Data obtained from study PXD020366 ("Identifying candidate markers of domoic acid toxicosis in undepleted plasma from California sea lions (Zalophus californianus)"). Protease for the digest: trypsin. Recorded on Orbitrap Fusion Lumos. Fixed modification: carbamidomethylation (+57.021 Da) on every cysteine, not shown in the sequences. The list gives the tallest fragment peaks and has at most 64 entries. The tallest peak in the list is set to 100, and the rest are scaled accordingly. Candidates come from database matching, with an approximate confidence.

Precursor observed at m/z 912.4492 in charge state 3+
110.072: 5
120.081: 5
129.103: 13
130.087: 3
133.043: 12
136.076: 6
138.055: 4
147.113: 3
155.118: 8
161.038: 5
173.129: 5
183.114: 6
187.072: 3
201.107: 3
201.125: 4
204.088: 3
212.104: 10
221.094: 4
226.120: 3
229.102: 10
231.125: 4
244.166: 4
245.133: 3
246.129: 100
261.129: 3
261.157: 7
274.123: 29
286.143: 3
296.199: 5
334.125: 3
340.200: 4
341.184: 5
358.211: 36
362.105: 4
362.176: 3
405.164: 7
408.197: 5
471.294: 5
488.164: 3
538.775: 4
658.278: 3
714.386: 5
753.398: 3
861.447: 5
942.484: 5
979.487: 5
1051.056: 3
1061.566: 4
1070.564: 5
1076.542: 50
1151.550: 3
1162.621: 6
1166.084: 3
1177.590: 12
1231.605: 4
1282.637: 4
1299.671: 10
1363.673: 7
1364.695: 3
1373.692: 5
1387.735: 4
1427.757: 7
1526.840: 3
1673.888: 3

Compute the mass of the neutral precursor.
Subtract 1.00728 from the m/z and multiply the result by 3: 2734.326 Da.

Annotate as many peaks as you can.
immonium H (110.072), immonium F (120.081), y1-H2O (129.103), y1-NH3 (130.087), a1 (133.043), y1 (147.113), int(TV-CO) (173.129), int(TV-H2O) (183.114), int(DA) (187.072), int(TV) (201.125), int(PN) (212.104), int(LM) (245.133), a2 (246.129), y2 (261.157), b2 (274.123), int(GEV) (286.143), y3-H2O (340.200), y3-NH3 (341.184), y3 (358.211), int(MDD) (362.105), b3 (405.164), y4 (471.294), y6 (714.386), y7 (861.447), y19^2 (1051.056), y9 (1061.566), y10 (1162.621), y21^2 (1166.084), y22^2 (1231.605), y11-NH3 (1282.637), y11 (1299.671), y12 (1427.757), y13 (1526.840), y14 (1673.888)

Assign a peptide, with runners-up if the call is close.
CLMDDAGEVAFVKHTTVFENLPNK
Posterior probability: 90%